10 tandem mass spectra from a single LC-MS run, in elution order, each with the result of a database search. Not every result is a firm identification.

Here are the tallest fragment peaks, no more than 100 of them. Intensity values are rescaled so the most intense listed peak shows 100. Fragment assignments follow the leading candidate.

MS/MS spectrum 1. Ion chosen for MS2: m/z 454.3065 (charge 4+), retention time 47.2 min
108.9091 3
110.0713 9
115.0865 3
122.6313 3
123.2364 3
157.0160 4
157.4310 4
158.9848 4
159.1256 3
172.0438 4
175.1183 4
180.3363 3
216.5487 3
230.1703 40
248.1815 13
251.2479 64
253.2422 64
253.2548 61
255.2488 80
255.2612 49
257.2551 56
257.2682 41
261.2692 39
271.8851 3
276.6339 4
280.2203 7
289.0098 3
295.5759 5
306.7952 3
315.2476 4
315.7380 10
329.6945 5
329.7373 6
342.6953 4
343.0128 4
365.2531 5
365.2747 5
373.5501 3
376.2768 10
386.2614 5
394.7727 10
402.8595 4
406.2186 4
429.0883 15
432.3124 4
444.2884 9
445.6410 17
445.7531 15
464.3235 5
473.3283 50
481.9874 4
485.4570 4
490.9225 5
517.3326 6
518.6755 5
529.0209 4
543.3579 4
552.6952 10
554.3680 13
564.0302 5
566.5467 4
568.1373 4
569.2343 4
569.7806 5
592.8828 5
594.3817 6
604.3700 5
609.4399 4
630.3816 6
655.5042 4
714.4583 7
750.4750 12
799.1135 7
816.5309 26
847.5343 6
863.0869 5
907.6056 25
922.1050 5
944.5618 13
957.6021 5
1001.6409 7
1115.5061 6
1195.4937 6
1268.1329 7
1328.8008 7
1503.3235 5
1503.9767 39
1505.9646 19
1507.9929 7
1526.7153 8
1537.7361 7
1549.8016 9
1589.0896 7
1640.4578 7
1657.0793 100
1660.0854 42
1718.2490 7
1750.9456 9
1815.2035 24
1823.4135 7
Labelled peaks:
376.2768  y1
473.3283  y2
464.3235  y4^2+
543.3579  y6^2+
329.7373  b2^2+
365.2531  b3^2+
816.5309  b4
444.2884  b5^2+
907.6056  precursor^2+
230.1703  intact tag
Putative peptide: [+229.1629]-K[+229.1629]AASAPK[+229.1629]PK[+229.1629]
How sure: 75%

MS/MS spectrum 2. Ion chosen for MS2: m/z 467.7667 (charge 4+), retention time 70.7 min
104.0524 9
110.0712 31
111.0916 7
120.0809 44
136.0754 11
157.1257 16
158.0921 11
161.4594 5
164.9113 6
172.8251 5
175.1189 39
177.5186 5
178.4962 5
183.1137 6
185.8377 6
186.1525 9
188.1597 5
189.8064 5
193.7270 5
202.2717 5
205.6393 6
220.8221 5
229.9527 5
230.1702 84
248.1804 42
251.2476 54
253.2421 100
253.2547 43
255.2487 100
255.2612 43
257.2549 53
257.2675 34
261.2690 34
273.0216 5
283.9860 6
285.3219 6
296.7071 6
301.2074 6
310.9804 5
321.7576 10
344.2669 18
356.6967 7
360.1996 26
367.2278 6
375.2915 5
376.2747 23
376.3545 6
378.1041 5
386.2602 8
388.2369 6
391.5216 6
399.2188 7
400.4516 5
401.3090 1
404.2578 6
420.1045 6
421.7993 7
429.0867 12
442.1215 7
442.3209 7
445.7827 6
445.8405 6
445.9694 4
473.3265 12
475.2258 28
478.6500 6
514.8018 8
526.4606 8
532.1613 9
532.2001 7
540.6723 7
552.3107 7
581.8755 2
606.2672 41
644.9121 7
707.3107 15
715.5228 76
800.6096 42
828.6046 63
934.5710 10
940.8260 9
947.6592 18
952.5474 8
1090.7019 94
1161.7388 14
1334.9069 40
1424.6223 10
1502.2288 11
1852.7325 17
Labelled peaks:
175.1189  y1
360.1996  y3
475.2258  y4
606.2672  y5
707.3107  y6
715.5228  b2
828.6046  b3
1090.7019  b5
1161.7388  b6
158.0921  y1-NH3
800.6096  a3
104.0524  Imm-M
120.0809  Imm-F
230.1702  intact tag
Putative peptide: K[+229.1629]K[+229.1629]IFDATMDNAR
How sure: 95%

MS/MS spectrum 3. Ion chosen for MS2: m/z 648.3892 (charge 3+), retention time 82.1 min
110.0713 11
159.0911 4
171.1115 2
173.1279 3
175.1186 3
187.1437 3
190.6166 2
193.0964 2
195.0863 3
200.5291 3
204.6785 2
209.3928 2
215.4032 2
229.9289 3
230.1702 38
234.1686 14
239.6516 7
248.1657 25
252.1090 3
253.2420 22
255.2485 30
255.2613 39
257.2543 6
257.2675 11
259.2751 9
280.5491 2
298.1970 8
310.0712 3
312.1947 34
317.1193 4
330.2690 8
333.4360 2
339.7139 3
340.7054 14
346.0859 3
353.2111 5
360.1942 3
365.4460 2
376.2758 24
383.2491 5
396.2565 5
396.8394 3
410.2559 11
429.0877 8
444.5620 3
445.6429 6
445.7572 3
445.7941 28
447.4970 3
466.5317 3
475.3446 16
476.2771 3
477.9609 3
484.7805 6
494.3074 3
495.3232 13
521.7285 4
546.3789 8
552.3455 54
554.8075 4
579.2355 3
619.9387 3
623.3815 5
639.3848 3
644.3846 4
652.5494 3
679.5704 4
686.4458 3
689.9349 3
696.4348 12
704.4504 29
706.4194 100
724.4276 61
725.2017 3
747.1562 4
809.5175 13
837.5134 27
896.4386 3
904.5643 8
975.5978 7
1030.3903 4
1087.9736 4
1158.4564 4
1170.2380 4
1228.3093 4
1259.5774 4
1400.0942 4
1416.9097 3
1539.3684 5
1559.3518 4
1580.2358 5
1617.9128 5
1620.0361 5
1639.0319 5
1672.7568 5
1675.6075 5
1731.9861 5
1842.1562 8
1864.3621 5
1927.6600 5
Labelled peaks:
376.2758  y1
475.3446  y2
546.3789  y3
704.4504  y5
904.5643  y7
975.5978  y8
495.3232  b2
248.1657  b2^2+
552.3455  b3
623.3815  b4
312.1947  b4^2+
724.4276  b5
837.5134  b6
484.7805  b7^2+
686.4458  y5-H2O
239.6516  b2-NH3^2+
706.4194  b5-H2O
410.2559  b6-H2O^2+
554.8075  b9-H2O^2+
330.2690  a1
696.4348  a5
809.5175  a6
171.1115  internal-LG
195.0863  internal-HG
110.0713  Imm-H
230.1702  intact tag
Putative peptide: K[+229.1629]HGATIMASLGTAVK[+229.1629]
How sure: 98%

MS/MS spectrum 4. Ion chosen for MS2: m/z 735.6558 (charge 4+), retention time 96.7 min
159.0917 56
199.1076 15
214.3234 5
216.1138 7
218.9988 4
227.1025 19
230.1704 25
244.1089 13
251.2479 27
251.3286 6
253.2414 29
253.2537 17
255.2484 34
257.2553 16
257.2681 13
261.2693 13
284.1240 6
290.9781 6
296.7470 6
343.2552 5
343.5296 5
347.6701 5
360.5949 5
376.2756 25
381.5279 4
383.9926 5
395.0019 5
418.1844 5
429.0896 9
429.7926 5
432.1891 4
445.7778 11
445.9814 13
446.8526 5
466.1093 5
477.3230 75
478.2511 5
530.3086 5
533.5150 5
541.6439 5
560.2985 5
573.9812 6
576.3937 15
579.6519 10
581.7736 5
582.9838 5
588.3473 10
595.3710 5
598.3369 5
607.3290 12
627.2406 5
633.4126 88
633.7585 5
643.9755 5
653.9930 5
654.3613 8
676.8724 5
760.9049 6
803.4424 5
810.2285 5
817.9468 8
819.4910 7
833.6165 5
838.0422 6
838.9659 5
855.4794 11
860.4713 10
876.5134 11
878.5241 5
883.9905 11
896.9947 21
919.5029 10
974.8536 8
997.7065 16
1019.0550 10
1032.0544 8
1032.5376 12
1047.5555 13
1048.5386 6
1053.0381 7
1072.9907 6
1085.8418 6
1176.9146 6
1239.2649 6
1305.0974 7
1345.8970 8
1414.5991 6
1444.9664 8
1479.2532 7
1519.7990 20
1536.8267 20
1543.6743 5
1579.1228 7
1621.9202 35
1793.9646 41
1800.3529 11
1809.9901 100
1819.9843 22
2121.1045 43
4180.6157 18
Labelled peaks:
376.2756  y1
477.3230  y2
576.3937  y3
633.4126  y4
819.4910  y5
876.5134  y6
343.2552  b1
676.8724  b10^2+
1536.8267  b12
579.6519  b14^3+
919.5029  b15^2+
1032.5376  b17^2+
2121.1045  b18
588.3473  b9-NH3^2+
1519.7990  b12-NH3
1819.9843  b15-H2O
284.1240  internal-PEG
159.0917  Imm-W
230.1704  intact tag
Putative peptide: [+229.1629]-IRPASGRPQC[+57.0215]PSLSTPEGWGVTK[+229.1629]
How sure: 99%

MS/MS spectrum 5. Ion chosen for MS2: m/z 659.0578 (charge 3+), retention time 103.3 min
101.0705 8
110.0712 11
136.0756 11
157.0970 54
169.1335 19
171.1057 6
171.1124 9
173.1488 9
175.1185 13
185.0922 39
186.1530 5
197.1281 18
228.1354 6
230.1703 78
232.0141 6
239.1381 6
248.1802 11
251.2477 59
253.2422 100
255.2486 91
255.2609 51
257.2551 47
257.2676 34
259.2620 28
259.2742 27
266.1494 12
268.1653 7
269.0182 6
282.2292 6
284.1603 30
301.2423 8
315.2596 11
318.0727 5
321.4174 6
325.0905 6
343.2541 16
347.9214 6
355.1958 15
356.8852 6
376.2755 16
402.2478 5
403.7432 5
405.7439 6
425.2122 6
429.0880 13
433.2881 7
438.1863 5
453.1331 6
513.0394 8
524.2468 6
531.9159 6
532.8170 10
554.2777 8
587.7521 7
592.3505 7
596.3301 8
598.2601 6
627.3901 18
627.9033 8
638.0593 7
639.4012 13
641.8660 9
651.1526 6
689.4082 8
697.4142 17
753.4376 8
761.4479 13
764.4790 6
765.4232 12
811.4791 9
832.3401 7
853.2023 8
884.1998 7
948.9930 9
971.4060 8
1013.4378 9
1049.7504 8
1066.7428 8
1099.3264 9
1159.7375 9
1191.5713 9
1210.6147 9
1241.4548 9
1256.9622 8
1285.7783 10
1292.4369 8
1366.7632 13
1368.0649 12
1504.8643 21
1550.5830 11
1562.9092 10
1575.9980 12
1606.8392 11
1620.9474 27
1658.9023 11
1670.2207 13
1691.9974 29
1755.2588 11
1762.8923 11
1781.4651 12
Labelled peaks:
175.1185  y1
425.2122  y3
765.4232  y6
697.4142  y10^2+
761.4479  y11^2+
1620.9474  y12
1691.9974  y13
185.0922  b2
284.1603  b3
355.1958  b4
1504.8643  y11-NH3
266.1494  b3-H2O
157.0970  a2
101.0705  Imm-Q
136.0756  Imm-Y
230.1703  intact tag
Putative peptide: SPVAVQGTK[+229.1629]LNLIYSR
How sure: 99%

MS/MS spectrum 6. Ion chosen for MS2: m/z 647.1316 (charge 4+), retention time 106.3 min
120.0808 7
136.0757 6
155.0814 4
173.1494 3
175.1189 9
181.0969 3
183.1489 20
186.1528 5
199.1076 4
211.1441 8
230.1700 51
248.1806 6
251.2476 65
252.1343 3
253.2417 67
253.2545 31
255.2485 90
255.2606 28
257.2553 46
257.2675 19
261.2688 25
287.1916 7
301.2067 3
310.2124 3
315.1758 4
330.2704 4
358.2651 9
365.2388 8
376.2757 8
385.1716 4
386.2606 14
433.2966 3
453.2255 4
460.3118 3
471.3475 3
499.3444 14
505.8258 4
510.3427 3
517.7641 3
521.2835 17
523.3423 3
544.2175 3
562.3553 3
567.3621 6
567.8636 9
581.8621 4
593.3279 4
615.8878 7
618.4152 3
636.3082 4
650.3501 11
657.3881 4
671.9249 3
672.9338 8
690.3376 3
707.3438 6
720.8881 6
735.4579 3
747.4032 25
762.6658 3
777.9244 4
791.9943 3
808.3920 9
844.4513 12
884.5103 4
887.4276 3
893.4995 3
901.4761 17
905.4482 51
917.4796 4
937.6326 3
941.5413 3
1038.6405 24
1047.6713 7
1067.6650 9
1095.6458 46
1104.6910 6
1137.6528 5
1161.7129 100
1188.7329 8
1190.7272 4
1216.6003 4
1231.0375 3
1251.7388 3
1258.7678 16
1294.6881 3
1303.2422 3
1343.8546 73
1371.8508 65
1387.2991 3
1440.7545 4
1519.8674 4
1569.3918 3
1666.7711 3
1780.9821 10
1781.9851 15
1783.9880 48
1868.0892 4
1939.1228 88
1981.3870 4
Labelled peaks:
175.1189  y1
521.2835  y4
636.3082  y5
707.3438  y6
808.3920  y7
905.4482  y8
453.2255  y8^2+
562.3553  b3
460.3118  b4^2+
1047.6713  b5
1104.6910  b6
1161.7129  b7
1258.7678  b8
1371.8508  b9
330.2704  a1
1343.8546  a9
310.2124  internal-PIV
385.1716  internal-PTAD
120.0808  Imm-F
230.1700  intact tag
Putative peptide: K[+229.1629]FGK[+229.1629]QGGPIPIVPTADFQAR
How sure: 98%

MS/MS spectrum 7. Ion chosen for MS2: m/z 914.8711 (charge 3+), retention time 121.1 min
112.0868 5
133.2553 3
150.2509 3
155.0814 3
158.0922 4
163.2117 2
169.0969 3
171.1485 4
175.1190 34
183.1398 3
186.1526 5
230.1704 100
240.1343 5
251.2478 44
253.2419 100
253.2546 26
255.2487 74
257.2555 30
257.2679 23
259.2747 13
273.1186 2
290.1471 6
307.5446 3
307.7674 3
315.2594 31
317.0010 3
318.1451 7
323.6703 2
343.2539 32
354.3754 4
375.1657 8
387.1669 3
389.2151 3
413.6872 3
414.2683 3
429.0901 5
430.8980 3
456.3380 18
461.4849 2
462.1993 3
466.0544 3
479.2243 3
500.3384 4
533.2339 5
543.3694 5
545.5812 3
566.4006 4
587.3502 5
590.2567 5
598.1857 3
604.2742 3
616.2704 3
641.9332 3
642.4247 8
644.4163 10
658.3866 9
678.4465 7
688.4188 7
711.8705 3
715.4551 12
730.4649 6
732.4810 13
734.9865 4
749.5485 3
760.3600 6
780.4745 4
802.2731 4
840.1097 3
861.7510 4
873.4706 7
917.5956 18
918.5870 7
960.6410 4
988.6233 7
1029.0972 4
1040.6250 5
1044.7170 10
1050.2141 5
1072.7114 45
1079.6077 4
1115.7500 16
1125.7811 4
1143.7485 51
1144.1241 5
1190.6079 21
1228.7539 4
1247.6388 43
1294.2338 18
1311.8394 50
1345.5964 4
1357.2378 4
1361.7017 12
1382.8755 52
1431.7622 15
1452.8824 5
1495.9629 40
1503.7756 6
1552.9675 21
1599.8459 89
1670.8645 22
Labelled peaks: none
Putative peptide: none found

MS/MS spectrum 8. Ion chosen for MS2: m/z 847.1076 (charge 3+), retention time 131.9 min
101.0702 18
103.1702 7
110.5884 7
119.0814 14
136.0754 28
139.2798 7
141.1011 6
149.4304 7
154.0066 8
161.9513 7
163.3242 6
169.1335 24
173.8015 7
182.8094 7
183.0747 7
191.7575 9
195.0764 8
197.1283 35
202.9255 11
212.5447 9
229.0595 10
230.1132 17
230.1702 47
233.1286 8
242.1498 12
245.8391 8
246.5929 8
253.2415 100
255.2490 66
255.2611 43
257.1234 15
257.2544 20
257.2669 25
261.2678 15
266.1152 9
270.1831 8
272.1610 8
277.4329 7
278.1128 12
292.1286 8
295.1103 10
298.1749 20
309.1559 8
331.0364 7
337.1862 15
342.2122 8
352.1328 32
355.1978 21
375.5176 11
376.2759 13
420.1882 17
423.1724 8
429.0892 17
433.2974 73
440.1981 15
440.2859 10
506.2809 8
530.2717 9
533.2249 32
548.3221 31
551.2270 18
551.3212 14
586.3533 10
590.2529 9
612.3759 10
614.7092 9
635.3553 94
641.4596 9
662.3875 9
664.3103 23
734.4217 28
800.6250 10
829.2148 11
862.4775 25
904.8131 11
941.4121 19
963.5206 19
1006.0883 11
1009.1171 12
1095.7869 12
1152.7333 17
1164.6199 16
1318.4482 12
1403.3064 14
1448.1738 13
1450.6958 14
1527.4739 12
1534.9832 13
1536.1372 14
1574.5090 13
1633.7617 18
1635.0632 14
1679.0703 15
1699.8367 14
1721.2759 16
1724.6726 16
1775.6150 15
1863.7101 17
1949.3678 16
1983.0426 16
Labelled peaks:
376.2759  y1
433.2974  y2
548.3221  y3
635.3553  y4
734.4217  y5
862.4775  y6
963.5206  y7
295.1103  b2
352.1328  b3
423.1724  b4
551.2270  b5
664.3103  b6
941.4121  b8
533.2249  b5-H2O
257.1234  internal-GAQ
272.1610  internal-TGL
292.1286  internal-YGA
298.1749  internal-PVT
355.1978  internal-PVTG
420.1882  internal-YGAQ
101.0702  Imm-Q
136.0754  Imm-Y
230.1702  intact tag
Putative peptide: MYGAQIYNPAPVTGLTQVSDGK[+229.1629]
How sure: 99%

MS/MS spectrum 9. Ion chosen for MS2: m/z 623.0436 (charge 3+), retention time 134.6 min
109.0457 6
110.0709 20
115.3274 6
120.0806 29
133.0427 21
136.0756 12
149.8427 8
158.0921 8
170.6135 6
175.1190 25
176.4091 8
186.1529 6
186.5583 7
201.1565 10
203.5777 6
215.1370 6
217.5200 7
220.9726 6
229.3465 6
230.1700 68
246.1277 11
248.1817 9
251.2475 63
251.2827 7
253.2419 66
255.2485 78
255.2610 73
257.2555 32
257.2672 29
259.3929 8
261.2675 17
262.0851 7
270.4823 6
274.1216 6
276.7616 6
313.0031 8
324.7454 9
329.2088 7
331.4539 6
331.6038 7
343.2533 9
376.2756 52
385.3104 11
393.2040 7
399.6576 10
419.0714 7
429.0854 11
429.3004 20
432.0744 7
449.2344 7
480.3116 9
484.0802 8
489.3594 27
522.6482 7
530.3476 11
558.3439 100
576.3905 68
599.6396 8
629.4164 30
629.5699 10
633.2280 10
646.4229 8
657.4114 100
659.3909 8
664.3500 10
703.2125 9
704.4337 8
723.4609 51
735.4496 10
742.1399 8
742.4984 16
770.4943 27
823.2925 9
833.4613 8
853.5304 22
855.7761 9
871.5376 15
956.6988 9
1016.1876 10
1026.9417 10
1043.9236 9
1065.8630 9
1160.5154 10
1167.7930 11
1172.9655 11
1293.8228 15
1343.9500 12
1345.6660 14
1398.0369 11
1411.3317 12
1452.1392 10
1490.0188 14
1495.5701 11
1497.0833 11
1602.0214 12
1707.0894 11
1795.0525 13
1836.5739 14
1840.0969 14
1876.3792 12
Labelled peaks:
376.2756  y1
489.3594  y2
576.3905  y3
723.4609  y4
429.3004  b2
558.3439  b3
657.4114  b4
329.2088  b4^2+
770.4943  b5
871.5376  b6
853.5304  b6-H2O
530.3476  a3
629.4164  a4
742.4984  a5
120.0806  Imm-F
133.0427  Imm-C(cam)
230.1700  intact tag
Putative peptide: K[+229.1629]AEVITC[+57.0215]LFSLK[+229.1629]
How sure: 98%

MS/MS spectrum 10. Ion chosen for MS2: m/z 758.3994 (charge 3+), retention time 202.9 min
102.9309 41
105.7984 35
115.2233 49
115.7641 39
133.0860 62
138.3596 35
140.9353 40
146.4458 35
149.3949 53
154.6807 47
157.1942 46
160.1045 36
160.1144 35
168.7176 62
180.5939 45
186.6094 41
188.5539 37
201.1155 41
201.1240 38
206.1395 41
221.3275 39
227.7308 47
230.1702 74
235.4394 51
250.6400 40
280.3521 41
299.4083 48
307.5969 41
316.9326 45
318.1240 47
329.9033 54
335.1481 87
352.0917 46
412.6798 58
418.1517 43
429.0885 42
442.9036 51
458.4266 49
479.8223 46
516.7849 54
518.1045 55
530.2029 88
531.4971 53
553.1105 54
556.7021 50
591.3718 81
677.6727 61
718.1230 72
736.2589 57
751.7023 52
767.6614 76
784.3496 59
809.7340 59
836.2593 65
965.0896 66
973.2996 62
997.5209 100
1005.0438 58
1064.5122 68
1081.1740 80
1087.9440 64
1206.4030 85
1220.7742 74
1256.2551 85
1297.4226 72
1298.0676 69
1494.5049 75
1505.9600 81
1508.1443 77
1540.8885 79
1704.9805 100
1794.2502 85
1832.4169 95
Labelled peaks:
335.1481  y2
1064.5122  y9
591.3718  b3
997.5209  b7
318.1240  y2-NH3
530.2029  y4-NH3
230.1702  intact tag
Putative peptide: [+229.1629]-LTFMSSTLVTVFGIPDC[+57.0215]R
How sure: 30%

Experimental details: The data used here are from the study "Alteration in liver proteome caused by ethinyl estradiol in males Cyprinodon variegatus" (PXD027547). Organism(s): Cyprinodon variegatus. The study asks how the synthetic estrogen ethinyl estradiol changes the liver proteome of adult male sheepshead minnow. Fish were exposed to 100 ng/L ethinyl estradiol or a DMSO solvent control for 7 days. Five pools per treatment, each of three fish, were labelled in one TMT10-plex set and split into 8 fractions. Sample conditions: run type: fraction series; material: liver; sex: male; TMT mix: 5 ethinyl estradiol 100 ng/L pools and 5 solvent control (DMSO) pools; time: 7 days exposure. Protease: trypsin. Measurements were performed with LTQ Orbitrap Elite as the instrument.